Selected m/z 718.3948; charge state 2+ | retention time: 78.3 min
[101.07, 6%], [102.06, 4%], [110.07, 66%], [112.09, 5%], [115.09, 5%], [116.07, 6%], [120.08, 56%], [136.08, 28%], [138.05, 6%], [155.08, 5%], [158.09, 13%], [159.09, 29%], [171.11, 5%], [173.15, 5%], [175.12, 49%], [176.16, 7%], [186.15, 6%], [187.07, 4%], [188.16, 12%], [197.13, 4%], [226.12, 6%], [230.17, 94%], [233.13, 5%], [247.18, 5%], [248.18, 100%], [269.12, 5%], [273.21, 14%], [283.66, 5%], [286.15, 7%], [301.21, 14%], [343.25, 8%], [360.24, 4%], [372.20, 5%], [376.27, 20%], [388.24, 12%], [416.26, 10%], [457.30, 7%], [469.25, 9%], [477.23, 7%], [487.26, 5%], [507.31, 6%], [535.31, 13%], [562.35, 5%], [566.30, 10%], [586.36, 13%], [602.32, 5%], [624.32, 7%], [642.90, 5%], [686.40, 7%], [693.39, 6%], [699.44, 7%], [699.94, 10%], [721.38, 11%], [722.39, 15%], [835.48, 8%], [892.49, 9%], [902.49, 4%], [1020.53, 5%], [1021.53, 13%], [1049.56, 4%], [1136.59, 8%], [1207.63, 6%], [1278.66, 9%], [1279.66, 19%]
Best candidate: [+229.1629]-ASFWLGELQR, probability 99%
Chemical formula: C64[13C]4H103N16[15N]O17 | Precursor error: -5.0 ppm | Matched intensity: 42% | Cleavages seen: 7 of 9 | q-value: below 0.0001 | From protein: Transportin-3 (Tnpo3, Q6P2B1) | Taxon: Mus musculus | Residues the ladder does not order: G6-E7, L8-Q9
Assignments: {"immonium Q": 101.07, "immonium E": 102.06, "immonium R-NH3": 112.09, "immonium F": 120.08, "y1-NH3": 158.09, "immonium W": 159.09, "y1": 175.12, "intact tag": 230.17, "a1": 273.21, "y2-NH3": 286.15, "b1": 301.21, "a2": 360.24, "b2": 388.24, "y3": 416.26, "a3": 507.31, "b3": 535.31, "y5": 602.32, "a4": 693.39, "b4": 721.38, "b7": 1020.53}

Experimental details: The sample analysed here came from Mus musculus. Sample details: material: CD4+ T cell blasts; extract: streptavidin affinity purification; mixed: p110δ-AviTag vs control pull-down, unstimulated vs TCR-stimulated. Enzyme: trypsin. Instrument used: Q Exactive Plus. Fragmentation used: HCD.